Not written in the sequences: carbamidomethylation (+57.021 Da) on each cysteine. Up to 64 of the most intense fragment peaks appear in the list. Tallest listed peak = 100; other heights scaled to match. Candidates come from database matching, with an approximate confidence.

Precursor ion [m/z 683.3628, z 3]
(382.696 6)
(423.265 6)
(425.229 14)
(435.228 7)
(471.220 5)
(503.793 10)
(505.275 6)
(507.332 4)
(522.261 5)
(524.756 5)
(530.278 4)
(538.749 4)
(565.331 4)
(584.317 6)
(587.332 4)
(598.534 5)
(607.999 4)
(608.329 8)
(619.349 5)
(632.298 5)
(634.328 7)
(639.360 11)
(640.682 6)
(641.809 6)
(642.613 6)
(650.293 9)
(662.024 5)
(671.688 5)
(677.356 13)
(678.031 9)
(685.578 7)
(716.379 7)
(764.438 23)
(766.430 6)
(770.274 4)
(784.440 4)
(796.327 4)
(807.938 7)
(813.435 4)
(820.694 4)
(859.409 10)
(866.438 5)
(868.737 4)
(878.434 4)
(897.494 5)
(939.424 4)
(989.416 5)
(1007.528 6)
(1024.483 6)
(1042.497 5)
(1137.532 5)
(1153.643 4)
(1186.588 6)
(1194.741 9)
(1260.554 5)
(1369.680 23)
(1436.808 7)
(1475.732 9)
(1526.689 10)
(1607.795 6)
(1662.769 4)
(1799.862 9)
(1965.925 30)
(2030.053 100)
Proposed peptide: EPAHLM[Oxidation]SLFGGKPMIIYK
Chance of being right: 0.60
Lower-ranked matches: none
Neutral mass: 2047.067 Da
Fragment ions: 423.265 -> y3, 503.793 -> y9^2, 530.278 -> b5-H2O, 584.317 -> y15^3, 607.999 -> y16^3, 608.329 -> y16^3 13C, 677.356 -> precursor-H2O^3, 764.438 -> y6, 1024.483 -> b9-H2O, 1042.497 -> b9, 1153.643 -> y10, 1607.795 -> b15-H2O

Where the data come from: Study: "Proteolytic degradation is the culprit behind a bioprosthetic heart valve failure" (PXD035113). Organism: Homo sapiens. Leaflet tissue homogenised in T-PER with protease inhibitors, acetone precipitation, urea, DTT/iodoacetamide, trypsin digestion, C18 ZipTip desalting; nanoUHPLC C18 (Bruker Fifteen column), timsTOF Pro DDA-PASEF, positive mode. The proteins had been digested by trypsin.